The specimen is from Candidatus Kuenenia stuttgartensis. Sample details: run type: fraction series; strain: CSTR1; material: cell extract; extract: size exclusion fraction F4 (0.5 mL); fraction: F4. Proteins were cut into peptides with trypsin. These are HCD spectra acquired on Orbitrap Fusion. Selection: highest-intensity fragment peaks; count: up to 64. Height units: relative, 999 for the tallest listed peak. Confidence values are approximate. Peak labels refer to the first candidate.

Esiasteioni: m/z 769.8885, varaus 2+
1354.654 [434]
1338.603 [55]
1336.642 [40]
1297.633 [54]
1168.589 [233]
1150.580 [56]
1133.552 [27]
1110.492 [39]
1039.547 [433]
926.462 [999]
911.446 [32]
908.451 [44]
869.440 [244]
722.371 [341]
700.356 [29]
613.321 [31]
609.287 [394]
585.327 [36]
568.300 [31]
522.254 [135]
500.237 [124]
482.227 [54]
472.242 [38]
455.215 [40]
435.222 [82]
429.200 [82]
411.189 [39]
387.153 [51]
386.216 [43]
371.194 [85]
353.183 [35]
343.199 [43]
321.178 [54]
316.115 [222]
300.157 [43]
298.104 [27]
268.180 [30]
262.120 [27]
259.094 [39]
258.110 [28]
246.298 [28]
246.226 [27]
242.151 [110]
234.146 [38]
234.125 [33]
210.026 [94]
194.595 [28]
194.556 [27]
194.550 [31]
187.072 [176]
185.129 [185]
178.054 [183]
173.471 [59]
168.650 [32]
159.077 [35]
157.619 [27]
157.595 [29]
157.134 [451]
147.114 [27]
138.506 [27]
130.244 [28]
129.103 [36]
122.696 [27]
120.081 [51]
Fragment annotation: 120.081 (immonium F), 129.103 (y1-H2O), 147.114 (y1), 157.134 (a2), 159.077 (internal-GE-CO), 185.129 (b2), 187.072 (internal-GE), 234.146 (y2), 242.151 (b3), 259.094 (internal-EE), 298.104 (internal-GEE-H2O), 300.157 (internal-IGE), 316.115 (internal-GEE), 321.178 (y3), 343.199 (a4), 353.183 (b4-H2O), 371.194 (b4), 429.200 (internal-IGEE), 435.222 (y4), 472.242 (a5), 482.227 (b5-H2O), 500.237 (b5), 522.254 (y5), 585.327 (a6), 609.287 (y6), 613.321 (b6), 722.371 (y7), 869.440 (y8), 908.451 (y9-H2O), 926.462 (y9), 1039.547 (y10), 1150.580 (y11-H2O), 1168.589 (y11), 1297.633 (y12), 1336.642 (y13-H2O), 1354.654 (y13)
Matches:
1. AIGEELGFLSSNSSK (0.99)
Calculated monoisotopic mass: 1537.7624 Da; Precursor error: +0.0 ppm; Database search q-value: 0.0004; Neutral mass: 1537.762 Da